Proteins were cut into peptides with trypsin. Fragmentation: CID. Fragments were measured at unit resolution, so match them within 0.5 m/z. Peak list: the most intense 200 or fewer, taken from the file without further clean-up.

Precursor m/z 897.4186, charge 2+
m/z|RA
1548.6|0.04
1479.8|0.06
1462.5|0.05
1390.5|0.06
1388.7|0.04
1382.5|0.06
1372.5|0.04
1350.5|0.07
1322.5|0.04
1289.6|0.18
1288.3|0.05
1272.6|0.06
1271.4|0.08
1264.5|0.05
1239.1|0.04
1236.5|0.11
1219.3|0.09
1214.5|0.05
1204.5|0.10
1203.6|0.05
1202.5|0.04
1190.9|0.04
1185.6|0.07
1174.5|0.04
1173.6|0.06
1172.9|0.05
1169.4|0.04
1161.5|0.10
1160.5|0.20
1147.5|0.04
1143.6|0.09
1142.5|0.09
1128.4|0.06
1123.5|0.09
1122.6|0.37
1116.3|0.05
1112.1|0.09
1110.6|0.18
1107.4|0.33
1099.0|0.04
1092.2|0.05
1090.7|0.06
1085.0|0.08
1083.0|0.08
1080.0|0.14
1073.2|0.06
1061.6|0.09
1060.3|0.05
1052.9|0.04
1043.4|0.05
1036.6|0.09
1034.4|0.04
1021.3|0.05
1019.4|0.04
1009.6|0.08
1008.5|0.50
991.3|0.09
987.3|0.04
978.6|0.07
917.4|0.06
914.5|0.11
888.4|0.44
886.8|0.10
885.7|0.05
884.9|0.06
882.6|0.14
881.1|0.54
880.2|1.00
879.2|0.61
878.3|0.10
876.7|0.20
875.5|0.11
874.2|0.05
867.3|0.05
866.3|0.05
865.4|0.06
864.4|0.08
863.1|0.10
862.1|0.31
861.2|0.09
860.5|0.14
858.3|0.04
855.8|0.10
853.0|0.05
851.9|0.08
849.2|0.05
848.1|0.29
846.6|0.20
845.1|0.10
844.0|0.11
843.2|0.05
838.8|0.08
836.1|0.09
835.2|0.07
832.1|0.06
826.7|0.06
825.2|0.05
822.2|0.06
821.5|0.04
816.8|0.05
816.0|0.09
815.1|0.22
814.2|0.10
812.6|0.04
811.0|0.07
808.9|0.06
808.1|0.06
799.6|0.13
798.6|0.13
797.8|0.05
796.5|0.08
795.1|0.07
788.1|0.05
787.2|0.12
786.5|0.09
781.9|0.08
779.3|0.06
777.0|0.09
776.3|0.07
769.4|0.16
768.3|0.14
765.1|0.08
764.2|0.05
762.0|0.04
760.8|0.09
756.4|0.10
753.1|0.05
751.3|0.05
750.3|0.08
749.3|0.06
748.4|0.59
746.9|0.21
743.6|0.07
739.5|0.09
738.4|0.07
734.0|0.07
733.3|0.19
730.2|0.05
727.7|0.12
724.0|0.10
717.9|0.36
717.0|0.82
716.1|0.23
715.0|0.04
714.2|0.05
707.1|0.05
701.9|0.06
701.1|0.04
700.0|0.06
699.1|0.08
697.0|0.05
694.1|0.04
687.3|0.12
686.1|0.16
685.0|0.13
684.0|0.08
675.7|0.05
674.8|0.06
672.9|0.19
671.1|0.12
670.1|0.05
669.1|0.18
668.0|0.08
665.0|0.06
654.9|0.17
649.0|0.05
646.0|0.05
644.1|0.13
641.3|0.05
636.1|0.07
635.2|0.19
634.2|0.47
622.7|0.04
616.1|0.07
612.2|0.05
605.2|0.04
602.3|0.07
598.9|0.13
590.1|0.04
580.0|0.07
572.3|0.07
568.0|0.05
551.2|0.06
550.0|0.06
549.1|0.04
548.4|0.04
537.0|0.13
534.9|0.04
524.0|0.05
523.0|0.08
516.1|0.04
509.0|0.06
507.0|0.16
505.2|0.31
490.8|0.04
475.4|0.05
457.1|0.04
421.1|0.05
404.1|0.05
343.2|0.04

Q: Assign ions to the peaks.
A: 1008.5 is y8, 634.2 is y5, 888.4 is prec-H2O++, 1107.4 is y9, 862.1 is y15++, 505.2 is y4, 1160.5 is b11, 733.3 is y6, 635.2 is y5 13C, 1289.6 is b12, 669.1 is b7-H2O, 769.4 is b8-NH3, 768.3 is b8-H2O, 914.5 is b9, 1236.5 is y10, 1161.5 is b11 13C, 1143.6 is b11-NH3, 1142.5 is b11-H2O, 1061.6 is b10, 1009.6 is y8 13C, 1350.5 is y11, 1390.5 is b13, 404.1 is y3, 670.1 is b7-H2O 13C, 1043.4 is b10-H2O

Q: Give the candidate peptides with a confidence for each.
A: AATAENEVQFVETNDR
Posterior probability: 99%

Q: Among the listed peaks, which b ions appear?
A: b9, b10, b11, b12 and b13.